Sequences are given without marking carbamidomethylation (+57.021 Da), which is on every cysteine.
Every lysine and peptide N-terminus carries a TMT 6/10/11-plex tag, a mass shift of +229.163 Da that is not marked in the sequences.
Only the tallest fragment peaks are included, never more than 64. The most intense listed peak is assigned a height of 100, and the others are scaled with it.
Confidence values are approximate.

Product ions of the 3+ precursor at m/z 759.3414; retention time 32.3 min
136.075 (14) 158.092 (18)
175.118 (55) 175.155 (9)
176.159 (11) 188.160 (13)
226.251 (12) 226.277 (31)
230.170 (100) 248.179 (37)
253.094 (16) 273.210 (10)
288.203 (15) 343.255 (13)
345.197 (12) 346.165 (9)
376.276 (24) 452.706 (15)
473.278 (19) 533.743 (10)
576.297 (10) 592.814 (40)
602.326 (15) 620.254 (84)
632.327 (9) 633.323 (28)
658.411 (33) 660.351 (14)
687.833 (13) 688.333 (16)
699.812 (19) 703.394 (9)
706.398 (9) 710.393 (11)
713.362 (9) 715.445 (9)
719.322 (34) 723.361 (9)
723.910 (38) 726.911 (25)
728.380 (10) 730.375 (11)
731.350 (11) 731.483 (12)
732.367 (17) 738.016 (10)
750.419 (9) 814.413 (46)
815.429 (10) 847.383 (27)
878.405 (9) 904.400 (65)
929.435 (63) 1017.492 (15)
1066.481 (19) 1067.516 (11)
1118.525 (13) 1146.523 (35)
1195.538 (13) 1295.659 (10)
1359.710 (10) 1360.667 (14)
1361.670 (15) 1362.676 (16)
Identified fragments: [(175.118, "y1 +R"), (473.278, "y4 +INA"), (602.326, "y5 +E"), (878.405, "y7 +M[Oxidation]E"), (345.197, "b1 +D"), (620.254, "b3 +CD"), (719.322, "b4 +V"), (847.383, "b5 +Q"), (904.400, "b6 +G"), (1017.492, "b7 +L"), (1146.523, "b8 +E"), (699.812, "b10²⁺ +HD"), (158.092, "y1-NH3"), (713.362, "y6-H2O"), (929.435, "y8-CH4SO"), (1195.538, "y10-CH4SO"), (230.170, "intact tag")]
Top candidate: DCDVQGLEHDM[Oxidation]EEINAR, 0.99
Formula: C88[13C]4H147N26[15N]O36S2 | Monoisotopic mass: 2275.0048 Da | Precursor error: -1.1 ppm | Intensity explained: 44% | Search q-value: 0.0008 | Species: Homo sapiens | Neutral mass: 2275.002 Da | Residues whose order the peaks leave open: C2-D3, H9-D10, M11-E12, I14-A16

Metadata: Species of origin: Homo sapiens. The sample: strain: SaOS-2; material: osteosarcoma cells; tmt mix: MST4 overexpression and empty vector control, three replicates each. The enzyme used for digestion was trypsin. Run on Orbitrap Fusion, fragmented with HCD.